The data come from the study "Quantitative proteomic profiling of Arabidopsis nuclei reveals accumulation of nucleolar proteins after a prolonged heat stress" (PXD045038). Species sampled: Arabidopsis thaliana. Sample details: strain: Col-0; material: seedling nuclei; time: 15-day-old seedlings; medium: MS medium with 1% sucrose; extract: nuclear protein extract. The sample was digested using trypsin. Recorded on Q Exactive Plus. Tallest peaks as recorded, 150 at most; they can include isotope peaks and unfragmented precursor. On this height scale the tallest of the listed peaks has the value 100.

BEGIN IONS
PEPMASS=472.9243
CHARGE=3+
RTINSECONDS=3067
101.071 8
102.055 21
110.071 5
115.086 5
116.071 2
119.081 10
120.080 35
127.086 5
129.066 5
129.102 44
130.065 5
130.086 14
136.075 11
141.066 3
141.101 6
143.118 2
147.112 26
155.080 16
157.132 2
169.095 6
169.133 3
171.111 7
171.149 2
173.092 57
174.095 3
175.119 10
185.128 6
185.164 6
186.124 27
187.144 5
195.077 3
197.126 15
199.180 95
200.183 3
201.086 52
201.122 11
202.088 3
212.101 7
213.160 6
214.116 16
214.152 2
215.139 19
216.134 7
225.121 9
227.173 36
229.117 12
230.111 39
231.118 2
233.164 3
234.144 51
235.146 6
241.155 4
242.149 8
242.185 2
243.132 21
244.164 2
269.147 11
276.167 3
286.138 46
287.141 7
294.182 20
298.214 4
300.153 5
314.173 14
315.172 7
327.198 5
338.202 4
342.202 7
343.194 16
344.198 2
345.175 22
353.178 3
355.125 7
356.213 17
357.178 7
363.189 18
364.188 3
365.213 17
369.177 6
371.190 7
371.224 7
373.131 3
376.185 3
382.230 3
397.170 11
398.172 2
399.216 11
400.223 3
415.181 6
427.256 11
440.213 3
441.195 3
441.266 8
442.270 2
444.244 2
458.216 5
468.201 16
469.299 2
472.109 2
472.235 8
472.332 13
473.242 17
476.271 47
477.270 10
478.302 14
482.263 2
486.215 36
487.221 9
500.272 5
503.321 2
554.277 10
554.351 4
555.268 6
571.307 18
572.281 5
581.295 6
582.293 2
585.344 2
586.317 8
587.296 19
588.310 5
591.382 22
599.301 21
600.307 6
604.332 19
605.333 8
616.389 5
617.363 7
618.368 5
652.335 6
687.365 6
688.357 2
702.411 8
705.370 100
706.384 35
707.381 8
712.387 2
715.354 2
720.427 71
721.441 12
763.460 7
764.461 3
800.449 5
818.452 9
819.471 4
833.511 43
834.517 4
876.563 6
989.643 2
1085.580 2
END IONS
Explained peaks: 147.112 is y1+ +K; 234.144 is y2+ +S; 363.189 is y3+ +E; 476.271 is y4+ +L; 604.332 is y5+ +Q; 705.370 is y6+ +T; 818.452 is y7+ +I; 201.086 is b2+ +AE; 314.173 is b3+ +I; 371.190 is b4+ +G; 486.215 is b5+ +D; 599.301 is b6+ +L; 712.387 is b7+ +I; 129.102 is y1-H2O+; 130.086 is y1-NH3+; 216.134 is y2-H2O+; 345.175 is y3-H2O+; 586.317 is y5-H2O+; 587.296 is y5-NH3+; 687.365 is y6-H2O+; 688.357 is y6-NH3+; 800.449 is y7-H2O+; 1085.580 is y10-H2O+; 353.178 is b4-H2O+; 468.201 is b5-H2O+; 581.295 is b6-H2O+; 173.092 is a2+; 343.194 is a4+; 571.307 is a6+; 286.138 is internal IGD; 300.153 is internal EIG; 342.202 is internal DLI; 415.181 is internal EIGD; 472.235 is internal TQLE; 101.071 is imm Q; 102.055 is imm E; 174.095 is a2+ isotope; 202.088 is b2+ isotope; 235.146 is y2+ isotope; 287.141 is internal IGD isotope; 344.198 is a4+ isotope; 364.188 is y3+ isotope; 477.270 is y4+ isotope; 487.221 is b5+ isotope; 582.293 is b6-H2O+ isotope; 600.307 is b6+ isotope; 605.333 is y5+ isotope
Sequences that fit:
  AEIGDLITQLESK (prob. 0.99)
Mass error: +0.2 ppm
Explained intensity: 44%
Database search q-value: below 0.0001